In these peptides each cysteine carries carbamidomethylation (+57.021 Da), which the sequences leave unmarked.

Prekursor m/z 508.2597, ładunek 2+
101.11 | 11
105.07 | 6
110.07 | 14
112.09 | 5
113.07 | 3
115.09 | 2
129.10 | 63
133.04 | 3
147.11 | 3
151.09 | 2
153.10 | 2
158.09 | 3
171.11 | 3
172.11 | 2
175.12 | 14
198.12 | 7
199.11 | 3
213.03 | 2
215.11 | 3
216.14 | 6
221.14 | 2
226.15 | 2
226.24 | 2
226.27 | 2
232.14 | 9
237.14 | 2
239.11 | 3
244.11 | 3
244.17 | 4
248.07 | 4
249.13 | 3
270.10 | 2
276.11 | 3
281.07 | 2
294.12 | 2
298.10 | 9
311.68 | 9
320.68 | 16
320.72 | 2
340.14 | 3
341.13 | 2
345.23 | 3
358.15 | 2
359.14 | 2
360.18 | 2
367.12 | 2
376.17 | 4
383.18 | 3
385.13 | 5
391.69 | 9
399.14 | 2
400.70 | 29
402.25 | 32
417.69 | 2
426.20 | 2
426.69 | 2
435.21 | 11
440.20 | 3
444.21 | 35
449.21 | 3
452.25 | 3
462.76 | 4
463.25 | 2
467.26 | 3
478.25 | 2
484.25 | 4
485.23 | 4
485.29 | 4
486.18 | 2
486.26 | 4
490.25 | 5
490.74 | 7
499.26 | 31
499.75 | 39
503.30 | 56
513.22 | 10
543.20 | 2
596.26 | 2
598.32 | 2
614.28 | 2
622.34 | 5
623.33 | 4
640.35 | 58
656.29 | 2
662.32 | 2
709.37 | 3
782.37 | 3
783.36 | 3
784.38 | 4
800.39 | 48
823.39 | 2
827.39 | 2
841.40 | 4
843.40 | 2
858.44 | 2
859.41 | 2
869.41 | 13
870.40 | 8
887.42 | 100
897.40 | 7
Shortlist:
#1 KSCHTGLGR, probability 0.98
Calculated mass: 1014.5029 Da
Cleavages seen: 8 of 8
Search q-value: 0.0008
Measured neutral mass: 1014.505 Da
Residues whose order the peaks leave open: none
Peaks accounted for:
887.42,y8+
640.35,y6+
503.30,y5+
800.39,y7+
499.75,precursor-NH3++
444.21,y8++
402.25,y4+
499.26,precursor-H2O++
400.70,y7++
320.68,y6++
110.07,imm(H)
175.12,y1+
869.41,y8-H2O+
435.21,y8-H2O++
101.11,a1+
513.22,b4+
298.10,internal-CH
391.69,y7-H2O++
311.68,y6-H2O++
232.14,y2+
870.40,y8-NH3+
198.12,b2-H2O+
216.14,b2+
112.09,imm(R-NH3)
385.13,internal-SCH
622.34,y6-H2O+
485.23,a4+
376.17,b3+
784.38,b7+
841.40,b8+
248.07,internal-SC
485.29,y5-H2O+
623.33,y6-NH3+
158.09,y1-NH3+
215.11,y2-NH3+
171.11,internal-GL
133.04,imm(C(cam))
239.11,internal-HT
783.36,y7-NH3+
199.11,b2-NH3+
345.23,y3+
782.37,y7-H2O+
596.26,b5-H2O+
358.15,b3-H2O+
614.28,b5+
399.14,internal-CHT
486.18,internal-SCHT
359.14,b3-NH3+
270.10,internal-CH-CO
823.39,b8-H2O+
367.12,internal-SCH-H2O

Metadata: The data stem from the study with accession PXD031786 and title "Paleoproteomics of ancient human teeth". The biological source of the sample is Homo sapiens. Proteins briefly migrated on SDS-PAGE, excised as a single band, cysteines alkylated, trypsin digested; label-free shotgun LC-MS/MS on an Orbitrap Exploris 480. Sample details: material: ancient tooth. The proteins were cleaved with trypsin. The instrument was Orbitrap Exploris 480.